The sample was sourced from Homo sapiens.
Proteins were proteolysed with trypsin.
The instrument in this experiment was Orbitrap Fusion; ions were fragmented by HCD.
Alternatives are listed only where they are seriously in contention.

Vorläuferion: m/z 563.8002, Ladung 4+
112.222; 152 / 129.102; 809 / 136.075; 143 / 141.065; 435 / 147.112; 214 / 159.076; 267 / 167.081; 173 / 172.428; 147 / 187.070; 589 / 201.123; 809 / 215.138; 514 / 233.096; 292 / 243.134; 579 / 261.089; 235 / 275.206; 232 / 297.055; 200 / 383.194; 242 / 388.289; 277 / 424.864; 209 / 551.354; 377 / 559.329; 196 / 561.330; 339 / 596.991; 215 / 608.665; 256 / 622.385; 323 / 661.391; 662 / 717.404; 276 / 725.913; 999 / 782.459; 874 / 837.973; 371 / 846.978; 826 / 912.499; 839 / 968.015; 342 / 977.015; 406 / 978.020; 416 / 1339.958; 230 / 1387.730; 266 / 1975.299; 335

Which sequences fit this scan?
ADLEMQ[Deamidated]IESLKEELAYLKK 0.95

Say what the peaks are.
129.10 → y1-18
136.08 → imm(Y)
147.11 → y1
159.08 → a2
187.07 → b2
201.12 → internal-SL
215.14 → internal-LE-28
233.10 → internal-EM-28
243.13 → internal-LE
261.09 → internal-EM
275.21 → y2
388.29 → y3
551.35 → y4
561.33 → y9(2+)
608.67 → y15(3+)
622.39 → y5
661.39 → y11(2+)
717.40 → y12-17(2+)
725.91 → y12(2+)
782.46 → y13(2+)
837.97 → y14-18(2+)
846.98 → y14(2+)
912.50 → y15(2+)
968.02 → y16-18(2+)
977.02 → y16(2+)

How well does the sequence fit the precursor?
With a calculated m/z of 563.7987, the error comes to +2.6 ppm.